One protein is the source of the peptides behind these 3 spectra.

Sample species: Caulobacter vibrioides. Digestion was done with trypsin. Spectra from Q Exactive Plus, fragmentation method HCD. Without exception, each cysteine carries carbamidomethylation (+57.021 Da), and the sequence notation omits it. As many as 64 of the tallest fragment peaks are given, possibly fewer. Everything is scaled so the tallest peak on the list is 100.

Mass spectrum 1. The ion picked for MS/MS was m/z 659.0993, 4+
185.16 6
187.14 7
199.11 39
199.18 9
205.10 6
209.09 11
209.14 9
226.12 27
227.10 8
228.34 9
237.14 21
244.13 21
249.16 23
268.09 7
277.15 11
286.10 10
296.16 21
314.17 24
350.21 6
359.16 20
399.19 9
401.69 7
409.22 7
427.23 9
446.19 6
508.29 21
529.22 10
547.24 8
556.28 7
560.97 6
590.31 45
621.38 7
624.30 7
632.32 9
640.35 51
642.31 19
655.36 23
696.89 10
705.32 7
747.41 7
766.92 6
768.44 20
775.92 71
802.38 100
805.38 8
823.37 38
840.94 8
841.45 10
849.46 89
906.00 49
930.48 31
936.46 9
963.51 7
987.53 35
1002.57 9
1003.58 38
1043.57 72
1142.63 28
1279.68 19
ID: DKDSTIYLFGTIHVLKPDTQWR
P(correct): 0.99
Other candidates: none close
Fragment assignments: y4 at 590.31; y5 at 705.32; y6 at 802.38; y6++ at 401.69; y7 at 930.48; y8 at 1043.57; y9 at 1142.63; y10 at 1279.68; y10++ at 640.35; y10+++ at 427.23; y11++ at 696.89; y12++ at 747.41; y13++ at 775.92; y14++ at 849.46; y15++ at 906.00; y16++ at 987.53; b2 at 244.13; b3 at 359.16; b4 at 446.19; b5 at 547.24; b7 at 823.37; b8 at 936.46; y13-H2O++ at 766.92; y14-NH3++ at 840.94; b2-H2O at 226.12; b2-NH3 at 227.10; b5-H2O at 529.22; b6-H2O at 642.31; b7-H2O at 805.38; int. FG at 205.10; int. HV-CO at 209.14; int. HV at 237.14; int. IY-CO at 249.16; int. IY at 277.15; int. GTIH at 409.22; y14-NH3++ M+1 at 841.45

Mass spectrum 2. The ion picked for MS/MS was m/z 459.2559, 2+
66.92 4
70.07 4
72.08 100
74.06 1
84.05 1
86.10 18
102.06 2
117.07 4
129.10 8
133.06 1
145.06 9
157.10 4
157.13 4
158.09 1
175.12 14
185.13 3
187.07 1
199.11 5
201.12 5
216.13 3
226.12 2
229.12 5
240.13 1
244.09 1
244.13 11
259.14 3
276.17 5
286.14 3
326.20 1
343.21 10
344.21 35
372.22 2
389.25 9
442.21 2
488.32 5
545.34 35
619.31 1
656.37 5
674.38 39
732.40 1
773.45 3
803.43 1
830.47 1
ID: SGVEGVLTR
P(correct): 0.99
Other candidates: none close
Fragment assignments: y1 at 175.12; y2 at 276.17; y3 at 389.25; y4 at 488.32; y5 at 545.34; y6 at 674.38; y7 at 773.45; y8 at 830.47; b2 at 145.06; b3 at 244.13; y1-NH3 at 158.09; y2-NH3 at 259.14; y3-NH3 at 372.22; y6-H2O at 656.37; b3-H2O at 226.12; a2 at 117.07; a3 at 216.13; int. GV-CO at 129.10; int. GV at 157.10; int. EG at 187.07; int. VE-CO at 201.12; int. VE at 229.12; int. GVE at 286.14; imm. V at 72.08; imm. T at 74.06; imm. E-H2O at 84.05; imm. L/I at 86.10; imm. E at 102.06

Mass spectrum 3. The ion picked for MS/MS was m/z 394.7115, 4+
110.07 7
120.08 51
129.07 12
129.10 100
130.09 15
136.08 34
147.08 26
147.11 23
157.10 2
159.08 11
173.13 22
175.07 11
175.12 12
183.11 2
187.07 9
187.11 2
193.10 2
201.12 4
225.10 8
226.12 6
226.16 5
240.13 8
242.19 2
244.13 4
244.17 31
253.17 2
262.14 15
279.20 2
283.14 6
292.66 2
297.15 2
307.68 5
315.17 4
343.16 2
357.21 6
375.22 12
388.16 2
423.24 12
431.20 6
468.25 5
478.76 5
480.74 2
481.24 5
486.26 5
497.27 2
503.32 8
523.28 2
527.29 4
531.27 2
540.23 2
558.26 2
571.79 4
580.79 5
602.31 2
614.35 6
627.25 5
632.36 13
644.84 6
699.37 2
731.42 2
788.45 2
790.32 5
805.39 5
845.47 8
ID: SSLKDAEGGVEKLDK
P(correct): 0.99
Other candidates: none close
Fragment assignments: y1 at 147.11; y2 at 262.14; y3 at 375.22; y4 at 503.32; y5 at 632.36; y7 at 788.45; y8 at 845.47; y8++ at 423.24; y10++ at 523.28; y11++ at 580.79; y12++ at 644.84; b2 at 175.07; b6 at 602.31; y1-H2O at 129.10; y1-NH3 at 130.09; y2-H2O at 244.13; y3-H2O at 357.21; y5-H2O at 614.35; y5-H2O++ at 307.68; y9-H2O++ at 478.76; y11-H2O++ at 571.79; b6-H2O++ at 292.66; a2 at 147.08; int. KDA at 315.17; int. EGGV at 343.16; int. EKLD at 486.26

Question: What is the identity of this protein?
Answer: TraB superfamily protein (CCNA_02312, A0A0H3CA42).

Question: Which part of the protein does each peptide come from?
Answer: DKDSTIYLFGTIHVLKPDTQWR (39-60), SGVEGVLTR (154-162), SSLKDAEGGVEKLDK (198-212).

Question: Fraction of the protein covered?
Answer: 46 of its 296 residues (16%).